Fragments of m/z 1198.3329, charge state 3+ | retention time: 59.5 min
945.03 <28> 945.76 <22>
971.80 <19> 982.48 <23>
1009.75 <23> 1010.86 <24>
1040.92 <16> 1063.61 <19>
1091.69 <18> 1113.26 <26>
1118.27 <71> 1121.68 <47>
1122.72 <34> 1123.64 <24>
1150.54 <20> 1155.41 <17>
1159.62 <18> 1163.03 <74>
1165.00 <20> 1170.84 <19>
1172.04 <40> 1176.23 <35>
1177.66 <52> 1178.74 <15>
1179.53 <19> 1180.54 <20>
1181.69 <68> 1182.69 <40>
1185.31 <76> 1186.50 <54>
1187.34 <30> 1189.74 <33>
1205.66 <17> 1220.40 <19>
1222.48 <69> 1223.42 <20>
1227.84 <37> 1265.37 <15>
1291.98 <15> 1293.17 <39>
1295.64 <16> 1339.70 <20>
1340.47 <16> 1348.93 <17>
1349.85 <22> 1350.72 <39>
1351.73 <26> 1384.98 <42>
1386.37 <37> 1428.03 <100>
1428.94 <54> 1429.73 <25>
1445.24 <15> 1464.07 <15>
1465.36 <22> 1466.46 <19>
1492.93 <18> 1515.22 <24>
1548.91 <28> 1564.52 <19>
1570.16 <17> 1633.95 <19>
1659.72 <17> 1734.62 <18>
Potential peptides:
  ELPSALKSALSGHLETVILGLLKTPAQYDASELK | high, 90%
PTMs: none
Chemical formula: C162H270N40O51
Mass error: +0.1 ppm
Bond coverage: 8 of 33
From protein: Annexin A2 (Anxa2, P07356)
Position in protein: 82-115
Observed mass: 3591.977 Da
Peak identities: 1121.68 = y10, 1122.72 = y10 M+1, 1205.66 = y11-17, 1220.40 = y22(2+), 1222.48 = y11, 1223.42 = y11 M+1, 1348.93 = y25(2+), 1350.72 = y12, 1351.73 = y12 M+1, 1384.98 = b27(2+), 1428.03 = y27(2+), 1633.95 = y15

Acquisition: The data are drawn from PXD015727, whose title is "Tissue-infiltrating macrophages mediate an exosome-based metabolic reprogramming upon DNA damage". Source organism: Mus musculus. Recorded for this sample: run type: fraction series; material: bone marrow-derived macrophage conditioned medium; medium: serum-free medium; time: 24 hours culture; extract: SDS-PAGE gel slices, in-gel trypsin digest. The proteins had been digested by trypsin. The mass spectrometer was LTQ Orbitrap. Expect fragment mass errors of up to 0.5 m/z.